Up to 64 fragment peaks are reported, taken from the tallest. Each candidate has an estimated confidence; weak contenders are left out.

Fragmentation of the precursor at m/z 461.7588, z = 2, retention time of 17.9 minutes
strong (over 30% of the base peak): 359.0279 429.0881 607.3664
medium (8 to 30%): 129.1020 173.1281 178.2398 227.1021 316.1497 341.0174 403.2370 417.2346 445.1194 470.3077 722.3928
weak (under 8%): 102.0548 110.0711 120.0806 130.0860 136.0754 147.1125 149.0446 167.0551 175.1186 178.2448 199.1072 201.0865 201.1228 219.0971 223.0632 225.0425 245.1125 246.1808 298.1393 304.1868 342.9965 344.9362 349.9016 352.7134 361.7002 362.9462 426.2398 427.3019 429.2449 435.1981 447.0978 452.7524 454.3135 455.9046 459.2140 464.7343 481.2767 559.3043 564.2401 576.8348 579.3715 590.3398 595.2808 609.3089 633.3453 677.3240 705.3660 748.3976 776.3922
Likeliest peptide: SLLRHPEA - near certain
Modifications: none; Formula: C40H67N13O12; Calculated mass: 921.5032 Da; Explained intensity: 30%; Backbone bonds with an ion: 6 of 7; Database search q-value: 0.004
Annotation: y2+ +EA at 219.0971; y3+ +P at 316.1497; y5+ +RH at 609.3089; y6+ +L at 722.3928; y6++ at 361.7002; b2+ +SL at 201.1228; b4+ +LR at 470.3077; b5+ +H at 607.3664; b5++ at 304.1868; b6++ +P at 352.7134; b7++ +E at 417.2346; y2-H2O+ at 201.0865; y3-H2O+ at 298.1393; y4-H2O+ at 435.1981; y6-NH3+ at 705.3660; b5-NH3+ at 590.3398; a2+ at 173.1281; a5+ at 579.3715; p-H2O++ at 452.7524; E immonium at 102.0548; H immonium at 110.0711

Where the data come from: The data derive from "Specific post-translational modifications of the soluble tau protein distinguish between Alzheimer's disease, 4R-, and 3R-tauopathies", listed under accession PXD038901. Biological source: Homo sapiens. Conditions of this sample: material: post mortem brain cortex. Proteins were cut into peptides with trypsin. Fragmentation by HCD; spectra measured on Orbitrap Fusion Lumos.